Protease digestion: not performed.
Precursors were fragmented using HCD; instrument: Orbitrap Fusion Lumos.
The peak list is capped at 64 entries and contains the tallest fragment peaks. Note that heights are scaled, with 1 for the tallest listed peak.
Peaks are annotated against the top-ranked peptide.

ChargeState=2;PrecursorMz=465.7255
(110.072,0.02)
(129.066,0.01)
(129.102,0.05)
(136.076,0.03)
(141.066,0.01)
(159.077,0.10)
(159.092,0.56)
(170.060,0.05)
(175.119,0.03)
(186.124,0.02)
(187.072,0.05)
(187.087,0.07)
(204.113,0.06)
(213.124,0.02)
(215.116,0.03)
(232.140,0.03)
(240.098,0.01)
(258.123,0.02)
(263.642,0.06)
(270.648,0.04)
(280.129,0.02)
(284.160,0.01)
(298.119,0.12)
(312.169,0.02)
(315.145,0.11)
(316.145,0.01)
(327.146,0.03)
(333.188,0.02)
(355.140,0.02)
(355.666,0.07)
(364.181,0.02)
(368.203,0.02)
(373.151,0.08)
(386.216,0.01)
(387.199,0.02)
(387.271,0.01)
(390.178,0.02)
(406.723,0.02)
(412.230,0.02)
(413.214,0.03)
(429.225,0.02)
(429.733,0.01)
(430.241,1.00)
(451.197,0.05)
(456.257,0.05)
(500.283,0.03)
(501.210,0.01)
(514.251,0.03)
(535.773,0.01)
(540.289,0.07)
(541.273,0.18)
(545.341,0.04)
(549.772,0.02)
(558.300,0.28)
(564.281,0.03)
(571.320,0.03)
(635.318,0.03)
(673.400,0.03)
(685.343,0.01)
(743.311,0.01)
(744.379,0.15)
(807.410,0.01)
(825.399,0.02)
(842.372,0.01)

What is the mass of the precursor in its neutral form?
That works out to 929.436 Da: (m/z − 1.00728) × 2.

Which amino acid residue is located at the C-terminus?
R = arginine.

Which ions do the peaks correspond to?
y1 +R: 175.119
y2 +G: 232.140
y3 +T: 333.188
y4 +P: 430.241
y5 +Q: 558.300
y6 +W: 744.379
b2 +DA: 187.072
b3 +W: 373.151
b4 +Q: 501.210
y2-NH3: 215.116
y4-H2O: 412.230
y4-NH3: 413.214
y5-H2O: 540.289
y5-NH3: 541.273
y5-H2O++: 270.648
y6-NH3++: 364.181
b3-H2O: 355.140
a2: 159.077
int(AW): 258.123
int(WQ): 315.145
imm(W): 159.092

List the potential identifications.
DAWQPTGR
Assignment confidence: 0.99